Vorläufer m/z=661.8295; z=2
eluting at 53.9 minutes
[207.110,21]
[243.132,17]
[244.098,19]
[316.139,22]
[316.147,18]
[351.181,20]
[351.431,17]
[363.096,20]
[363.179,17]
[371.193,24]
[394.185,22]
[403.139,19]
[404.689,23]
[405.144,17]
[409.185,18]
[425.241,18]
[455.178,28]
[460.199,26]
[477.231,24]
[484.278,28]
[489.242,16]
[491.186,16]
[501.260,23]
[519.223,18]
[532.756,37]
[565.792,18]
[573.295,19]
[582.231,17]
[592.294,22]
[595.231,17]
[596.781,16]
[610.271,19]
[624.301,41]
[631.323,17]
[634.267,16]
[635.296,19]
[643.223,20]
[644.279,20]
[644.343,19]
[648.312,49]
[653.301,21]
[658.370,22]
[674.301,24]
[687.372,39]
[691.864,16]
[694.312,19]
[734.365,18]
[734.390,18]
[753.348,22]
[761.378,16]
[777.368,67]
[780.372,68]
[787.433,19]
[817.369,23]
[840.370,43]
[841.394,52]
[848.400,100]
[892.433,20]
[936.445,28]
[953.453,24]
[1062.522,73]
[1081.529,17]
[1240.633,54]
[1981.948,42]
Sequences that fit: {"LM(ox)TLAEASEDVK": "good, 90%"}
Modifications: oxidation on M2
Chemical formula: C55H95N13O22S
Calculated mass: 1321.6435 Da
Mass error: +0.7 ppm
Matched intensity: 19%
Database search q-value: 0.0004
Identified fragments: 648.312 y6 | 777.368 y7 | 848.400 y8 | 1062.522 y10 | 316.147 y6-NH3++ | 596.781 y11-NH3++
Looks chimeric with: LEQLSEFNSEK, charge 2, m/z 662.33; its peaks: 243.132 b2 | 371.193 b3 | 477.231 y4 | 484.278 b4 | 624.301 y5 | 840.370 y7 | 953.453 y8

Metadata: organism=Schizosaccharomyces pombe 927. Protein cleavage by trypsin. The instrument was timsTOF Pro.